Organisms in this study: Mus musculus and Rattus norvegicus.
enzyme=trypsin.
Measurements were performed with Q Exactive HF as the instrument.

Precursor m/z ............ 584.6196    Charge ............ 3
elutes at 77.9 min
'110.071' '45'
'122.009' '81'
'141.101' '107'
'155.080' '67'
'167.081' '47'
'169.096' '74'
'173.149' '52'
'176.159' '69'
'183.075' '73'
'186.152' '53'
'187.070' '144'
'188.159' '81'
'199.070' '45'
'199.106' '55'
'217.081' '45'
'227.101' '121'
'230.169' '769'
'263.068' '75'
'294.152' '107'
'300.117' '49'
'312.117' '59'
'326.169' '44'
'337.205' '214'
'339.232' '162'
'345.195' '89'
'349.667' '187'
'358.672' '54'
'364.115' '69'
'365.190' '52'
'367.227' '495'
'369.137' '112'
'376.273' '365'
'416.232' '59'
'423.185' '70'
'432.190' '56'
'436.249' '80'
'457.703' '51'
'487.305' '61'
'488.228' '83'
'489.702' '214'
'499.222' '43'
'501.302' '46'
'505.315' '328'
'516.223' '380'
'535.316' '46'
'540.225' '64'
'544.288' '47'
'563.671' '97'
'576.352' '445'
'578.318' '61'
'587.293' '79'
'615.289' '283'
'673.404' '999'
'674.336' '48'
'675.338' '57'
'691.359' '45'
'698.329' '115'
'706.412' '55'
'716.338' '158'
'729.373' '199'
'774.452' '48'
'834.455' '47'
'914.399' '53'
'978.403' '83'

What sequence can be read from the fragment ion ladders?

The precursor ion at m/z 584.6196 carries charge 3+, so its neutral mass is 1750.837 Da.

y series, read from the C-terminus, beginning at water plus a proton (19.018):
y1 376.273: +357.255 = K(+229.16)
y2 505.315: +129.042 = E
y3 576.352: +71.037 = A
y4 673.404: +97.052 = P
y5 774.452: +101.048 = T
From the final y ion to the whole peptide (MH+): 977.39 = an unassigned stretch

The b-ion series, read from the N-terminus, with a start of 1.007 (one proton):
b1 367.227: +366.220 = H with the terminal +229.16
b2 516.223: +148.996 = C(+45.99)
b3 615.289: +99.066 = V
b4 716.338: +101.049 = T
b6 978.403: +262.065 = possibly C(+45.99) + L/I, or D + M(+15.99), or M + M

These steps get as far as (+229.16)-HC(+45.99)VT(262.065 Da)TPAEK(+229.16), leaving the gaps open.

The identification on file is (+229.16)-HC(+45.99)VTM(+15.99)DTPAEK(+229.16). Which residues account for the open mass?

262.065: M(+15.99)D, 262.062 by calculation
The peptide's calculated mass is 1750.846 Da.

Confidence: near certain
Fragment matches: 673.404 [y4], 230.169 [cleaved tag], 367.227 [b1], 576.352 [y3], 516.223 [b2], 376.273 [y1], 505.315 [y2], 615.289 [b3], 489.702 [b6++], 337.205 [y4++], 349.667 [b4-H2O++], 339.232 [a1], 716.338 [b4], 698.329 [b4-H2O], 141.101 [internal PA-CO], 978.403 [b6], 488.228 [a2], 587.293 [a3], 263.068 [internal M(+15.99)D], 169.096 [internal PA], 423.185 [b5-H2O++], 364.115 [internal TM(+15.99)D], 540.225 [b7++], 487.305 [y2-H2O], 432.190 [b5++], 199.106 [internal TP], 358.672 [b4++], 914.399 [b6-CH4SO], 774.452 [y5], 199.070 [internal DT-H2O], 110.071 [imm(H)], 217.081 [internal DT]